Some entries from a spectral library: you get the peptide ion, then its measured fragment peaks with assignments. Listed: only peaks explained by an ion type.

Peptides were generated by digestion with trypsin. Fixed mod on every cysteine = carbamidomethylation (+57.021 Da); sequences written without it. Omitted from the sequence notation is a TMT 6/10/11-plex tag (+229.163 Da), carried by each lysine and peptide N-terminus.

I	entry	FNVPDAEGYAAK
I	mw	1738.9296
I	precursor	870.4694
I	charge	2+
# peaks
(230.1674,46) (intact tag);
(377.2369,27) (b1);
(447.3064,21) (y2);
(491.2835,20) (b2);
(562.3514,34) (a3);
(590.3439,100) (b3);
(681.4064,12) (y4);
(802.4302,21) (b5);
(861.9574,11) (precursor-NH3^2);
(862.4550,19) (precursor-NH3^2 iso1);
(938.5085,92) (y7);
(1150.5914,56) (y9);
(1222.5818,14) (b9)
Probability: 0.99